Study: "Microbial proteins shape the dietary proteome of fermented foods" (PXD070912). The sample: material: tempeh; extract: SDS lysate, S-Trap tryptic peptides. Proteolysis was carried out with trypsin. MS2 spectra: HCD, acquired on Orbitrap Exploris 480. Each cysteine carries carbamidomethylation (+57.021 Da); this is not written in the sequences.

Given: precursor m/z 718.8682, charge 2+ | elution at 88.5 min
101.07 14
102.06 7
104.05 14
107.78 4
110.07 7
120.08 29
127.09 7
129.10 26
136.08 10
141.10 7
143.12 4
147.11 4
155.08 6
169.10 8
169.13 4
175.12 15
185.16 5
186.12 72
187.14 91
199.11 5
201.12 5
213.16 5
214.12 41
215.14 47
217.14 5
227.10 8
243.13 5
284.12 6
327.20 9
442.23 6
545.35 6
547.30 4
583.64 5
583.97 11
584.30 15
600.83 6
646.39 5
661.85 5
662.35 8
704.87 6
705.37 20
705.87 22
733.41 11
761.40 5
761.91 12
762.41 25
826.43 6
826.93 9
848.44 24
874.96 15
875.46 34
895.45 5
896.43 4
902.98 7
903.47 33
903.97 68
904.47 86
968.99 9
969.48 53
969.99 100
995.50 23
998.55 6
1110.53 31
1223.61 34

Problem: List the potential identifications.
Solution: NVLDFN(deam)SVADLTK
Conf.: 99%

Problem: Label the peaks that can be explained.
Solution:
147.11	y1
733.41	y7
848.44	y8
995.50	y9
1110.53	y10
1223.61	y11
661.85	y12++
214.12	b2
327.20	b3
442.23	b4
129.10	y1-H2O
186.12	a2
120.08	F immonium
662.35	y12++ 13C

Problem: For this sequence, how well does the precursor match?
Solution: The mass error is +1.6 ppm, as the calculated m/z is 718.8670.